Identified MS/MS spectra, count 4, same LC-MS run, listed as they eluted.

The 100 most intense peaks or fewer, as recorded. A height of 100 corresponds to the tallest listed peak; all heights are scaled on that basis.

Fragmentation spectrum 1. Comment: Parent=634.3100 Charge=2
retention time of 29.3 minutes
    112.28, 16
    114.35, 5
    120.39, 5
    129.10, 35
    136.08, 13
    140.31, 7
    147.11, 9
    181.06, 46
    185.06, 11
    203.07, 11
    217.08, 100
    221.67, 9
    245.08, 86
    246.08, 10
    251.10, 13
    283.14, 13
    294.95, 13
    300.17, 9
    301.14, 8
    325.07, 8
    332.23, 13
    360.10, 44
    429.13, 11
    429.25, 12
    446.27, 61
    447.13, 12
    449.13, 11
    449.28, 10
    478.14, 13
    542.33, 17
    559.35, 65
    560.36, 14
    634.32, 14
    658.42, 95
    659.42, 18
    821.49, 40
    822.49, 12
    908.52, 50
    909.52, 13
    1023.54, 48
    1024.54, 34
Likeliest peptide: DEDSYVINGKK (prob. 0.99)
Explained peaks: y1 +K at 147.11, y3 +GK at 332.23, y4 +N at 446.27, y5 +I at 559.35, y6 +V at 658.42, y7 +Y at 821.49, y8 +S at 908.52, y9 +D at 1023.54, b2 +DE at 245.08, b3 +D at 360.10, b4 +S at 447.13, y1-H2O at 129.10, y4-NH3 at 429.25, y5-NH3 at 542.33, b4-H2O at 429.13, a2 at 217.08, int DS-H2O at 185.06, int DS at 203.07, int SY at 251.10, int NGK at 300.17, imm. Y at 136.08, b2 iso1 at 246.08, y5 iso1 at 560.36, y6 iso1 at 659.42, y7 iso1 at 822.49, y8 iso1 at 909.52, y9 iso1 at 1024.54

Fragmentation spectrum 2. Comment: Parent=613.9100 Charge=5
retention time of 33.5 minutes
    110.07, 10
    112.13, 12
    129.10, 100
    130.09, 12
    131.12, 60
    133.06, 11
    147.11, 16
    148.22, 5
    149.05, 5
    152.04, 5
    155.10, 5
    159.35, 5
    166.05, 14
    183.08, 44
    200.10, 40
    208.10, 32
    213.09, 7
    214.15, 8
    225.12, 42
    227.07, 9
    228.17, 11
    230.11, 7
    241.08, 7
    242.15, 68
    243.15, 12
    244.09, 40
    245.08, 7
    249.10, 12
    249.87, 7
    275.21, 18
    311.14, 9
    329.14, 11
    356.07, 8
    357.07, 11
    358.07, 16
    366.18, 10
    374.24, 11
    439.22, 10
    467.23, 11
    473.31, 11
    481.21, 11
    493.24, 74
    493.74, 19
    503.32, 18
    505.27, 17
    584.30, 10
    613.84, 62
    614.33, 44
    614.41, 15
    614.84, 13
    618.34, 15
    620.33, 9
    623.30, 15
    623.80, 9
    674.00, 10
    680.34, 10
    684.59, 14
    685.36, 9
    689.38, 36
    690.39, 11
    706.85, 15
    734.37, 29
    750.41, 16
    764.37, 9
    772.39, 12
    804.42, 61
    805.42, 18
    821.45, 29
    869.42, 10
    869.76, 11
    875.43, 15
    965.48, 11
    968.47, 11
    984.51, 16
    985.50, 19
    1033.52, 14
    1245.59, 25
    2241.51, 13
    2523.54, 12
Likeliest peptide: LQAQ[Deamidated]ETVHEVALKDKEPDTQDADEVKK (prob. 0.85); LQAQETVHEVALKDKEPDTQDADEVKK as its M+1 isotope (prob. 0.05)
Deamidation and a 13C precursor both add about 1 Da.
Explained peaks, assuming the first: y1 +K at 147.11, y2 +K at 275.21, y4 +EV at 503.32, y5 +D at 618.34, y6 +A at 689.38, y7 +D at 804.42, y9 +TQ at 1033.52, y11 +PD at 1245.59, y11^2 at 623.30, y17^2 at 965.48, y23^3 at 875.43, b2 +LQ at 242.15, y1-H2O at 129.10, y1-NH3 at 130.09, b2-NH3 at 225.12, a2 at 214.15, int VHE at 366.18, int ETVH at 467.23, imm. H at 110.07, b2 iso1 at 243.15, y11^2 iso1 at 623.80, y6 iso1 at 690.39, y7 iso1 at 805.42

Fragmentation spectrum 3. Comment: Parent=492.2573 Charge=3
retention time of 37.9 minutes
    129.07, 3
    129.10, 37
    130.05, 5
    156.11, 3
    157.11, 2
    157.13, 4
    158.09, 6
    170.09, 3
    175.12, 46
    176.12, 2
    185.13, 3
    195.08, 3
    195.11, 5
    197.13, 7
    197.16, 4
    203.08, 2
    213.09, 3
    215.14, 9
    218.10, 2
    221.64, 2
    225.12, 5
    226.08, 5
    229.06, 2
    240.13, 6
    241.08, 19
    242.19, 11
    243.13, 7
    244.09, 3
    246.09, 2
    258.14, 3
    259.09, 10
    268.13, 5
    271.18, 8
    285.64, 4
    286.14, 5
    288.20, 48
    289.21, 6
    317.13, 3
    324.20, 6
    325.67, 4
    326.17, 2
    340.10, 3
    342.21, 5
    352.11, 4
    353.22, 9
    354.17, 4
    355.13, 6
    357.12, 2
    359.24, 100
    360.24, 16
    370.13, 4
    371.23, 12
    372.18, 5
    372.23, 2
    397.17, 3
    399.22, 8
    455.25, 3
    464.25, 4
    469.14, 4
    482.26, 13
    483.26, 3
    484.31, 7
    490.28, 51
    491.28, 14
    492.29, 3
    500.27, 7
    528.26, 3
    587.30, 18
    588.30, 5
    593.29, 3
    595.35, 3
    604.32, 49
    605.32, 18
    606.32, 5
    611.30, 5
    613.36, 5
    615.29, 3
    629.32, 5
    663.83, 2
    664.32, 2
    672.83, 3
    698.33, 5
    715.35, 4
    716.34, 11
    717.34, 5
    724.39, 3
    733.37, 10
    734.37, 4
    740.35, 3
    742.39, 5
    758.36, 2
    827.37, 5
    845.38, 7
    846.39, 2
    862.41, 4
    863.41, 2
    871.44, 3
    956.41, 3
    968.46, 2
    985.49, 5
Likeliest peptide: LKELEEENMALR (prob. 0.98)
Explained peaks: y1 +R at 175.12, y2 +L at 288.20, y3 +A at 359.24, y4 +M at 490.28, y5 +N at 604.32, y6 +E at 733.37, y7 +E at 862.41, b2 +LK at 242.19, b3 +E at 371.23, b4 +L at 484.31, b5 +E at 613.36, b6 +E at 742.39, b7 +E at 871.44, b8 +N at 985.49, y1-H2O at 157.11, y1-NH3 at 158.09, y2-NH3 at 271.18, y3-NH3 at 342.21, y5-NH3 at 587.30, y6-H2O at 715.35, y6-NH3 at 716.34, y7-NH3 at 845.38, y11-NH3^2 at 672.83, b3-H2O at 353.22, b5-H2O at 595.35, b6-H2O at 724.39, b8-NH3 at 968.46, int AL-CO at 157.13, int AL at 185.13, int MA at 203.08, int EL-CO at 215.14, int NM-CO at 218.10, int EL-H2O at 225.12, int EN-H2O at 226.08, int KE-H2O at 240.13, int EE-H2O at 241.08, int EL at 243.13, int EN at 244.09, int NM at 246.09, int KE at 258.14, int EE at 259.09, int NMA at 317.13, int ELE-H2O at 354.17, int ELE at 372.18, int KELE at 500.27, y1 iso1 at 176.12, y2 iso1 at 289.21, y3 iso1 at 360.24, b3 iso1 at 372.23, y4 iso1 at 491.28, y4 iso2 at 492.29, y5-NH3 iso1 at 588.30, y5 iso1 at 605.32, y5 iso2 at 606.32, y6-NH3 iso1 at 717.34, y6 iso1 at 734.37, y7-NH3 iso1 at 846.39, y7 iso1 at 863.41

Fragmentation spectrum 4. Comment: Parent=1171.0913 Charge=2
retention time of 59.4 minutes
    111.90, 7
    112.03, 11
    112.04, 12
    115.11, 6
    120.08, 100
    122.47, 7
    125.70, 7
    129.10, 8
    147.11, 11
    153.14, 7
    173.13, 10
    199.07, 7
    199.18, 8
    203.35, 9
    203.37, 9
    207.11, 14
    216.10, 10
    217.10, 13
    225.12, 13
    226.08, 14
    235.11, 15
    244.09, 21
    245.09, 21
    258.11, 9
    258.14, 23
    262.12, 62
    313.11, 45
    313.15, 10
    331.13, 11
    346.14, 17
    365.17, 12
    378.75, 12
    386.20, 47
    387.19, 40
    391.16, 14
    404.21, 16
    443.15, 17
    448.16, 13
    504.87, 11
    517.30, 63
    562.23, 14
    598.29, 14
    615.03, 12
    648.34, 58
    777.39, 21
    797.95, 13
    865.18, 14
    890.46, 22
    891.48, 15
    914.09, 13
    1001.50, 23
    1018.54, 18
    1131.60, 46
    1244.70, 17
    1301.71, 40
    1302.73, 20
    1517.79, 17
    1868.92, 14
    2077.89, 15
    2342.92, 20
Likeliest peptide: FNESFSLSQGLLQLEMLQEK (prob. 0.99)
Explained peaks: y1 +K at 147.11, y3 +QE at 404.21, y4 +L at 517.30, y5 +M at 648.34, y6 +E at 777.39, y7 +L at 890.46, y8 +Q at 1018.54, y9 +L at 1131.60, y10 +L at 1244.70, y11 +G at 1301.71, b2 +FN at 262.12, b3 +E at 391.16, y1-H2O at 129.10, y2-H2O at 258.14, y3-H2O at 386.20, y3-NH3 at 387.19, y8-NH3 at 1001.50, b2-NH3 at 245.09, int SF-CO at 207.11, int SQ at 216.10, int SF-H2O at 217.10, int NE-H2O at 226.08, int SF at 235.11, int NE at 244.09, int QE at 258.11, int NES-H2O at 313.11, int NES at 331.13, imm. F at 120.08, y11 iso1 at 1302.73

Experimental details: The sample was sourced from Homo sapiens. Peptides were generated by digestion with trypsin. Peptides were fragmented with HCD.